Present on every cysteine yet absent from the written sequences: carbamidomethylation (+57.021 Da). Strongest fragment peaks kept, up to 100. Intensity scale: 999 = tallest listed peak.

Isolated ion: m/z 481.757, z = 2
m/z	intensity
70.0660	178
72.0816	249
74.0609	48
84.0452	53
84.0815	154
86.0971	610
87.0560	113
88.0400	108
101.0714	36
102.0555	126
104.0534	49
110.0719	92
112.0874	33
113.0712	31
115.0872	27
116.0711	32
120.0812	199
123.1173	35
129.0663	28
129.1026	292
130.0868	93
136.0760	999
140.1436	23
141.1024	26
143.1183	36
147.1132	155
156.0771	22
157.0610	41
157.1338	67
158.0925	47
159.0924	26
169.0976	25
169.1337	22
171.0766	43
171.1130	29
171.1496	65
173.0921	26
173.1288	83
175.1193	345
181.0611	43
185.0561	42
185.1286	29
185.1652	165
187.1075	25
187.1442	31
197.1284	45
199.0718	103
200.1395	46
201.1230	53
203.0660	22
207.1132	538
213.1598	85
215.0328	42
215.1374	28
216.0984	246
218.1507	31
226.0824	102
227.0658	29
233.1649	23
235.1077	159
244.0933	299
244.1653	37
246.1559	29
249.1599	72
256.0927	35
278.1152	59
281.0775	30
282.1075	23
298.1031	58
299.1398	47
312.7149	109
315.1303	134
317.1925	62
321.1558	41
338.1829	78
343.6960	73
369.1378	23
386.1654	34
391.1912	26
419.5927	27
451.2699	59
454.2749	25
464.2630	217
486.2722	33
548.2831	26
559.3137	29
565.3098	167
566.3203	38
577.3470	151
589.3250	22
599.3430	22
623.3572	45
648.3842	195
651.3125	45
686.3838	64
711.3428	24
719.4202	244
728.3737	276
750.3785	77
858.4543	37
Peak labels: 175.1193 is y1; 246.1559 is y2; 317.1925 is y3; 464.2630 is y4; 577.3470 is y5; 648.3842 is y6; 719.4202 is y7; 244.0933 is b2; 315.1303 is b3; 386.1654 is b4; 158.0925 is y1-17; 226.0824 is b2-18; 227.0658 is b2-17; 298.1031 is b3-17; 369.1378 is b4-17; 87.0560 is a1; 216.0984 is a2; 84.0452 is imm E-18; 86.0971 is imm L/I; 102.0555 is imm E; 112.0874 is imm R-17; 120.0812 is imm F
Putative peptide: NEAAIFAAR
Confidence: secure, 99%
Molecular formula: C42H67N13O13
Calculated monoisotopic mass: 961.4981 Da
Cleavages seen: 7 of 8
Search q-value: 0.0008
Order taken from the database: N1-E2

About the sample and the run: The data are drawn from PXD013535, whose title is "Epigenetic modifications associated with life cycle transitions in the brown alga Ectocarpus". Species: Ectocarpus siliculosus. Sample conditions: strain: Ec32; material: histones from isolated nuclei; extract: acid-extracted histones, SDS-PAGE gel band, protease digest. Protease for the digest: trypsin. The spectra come from Q Exactive HF-X, and fragmentation was by HCD.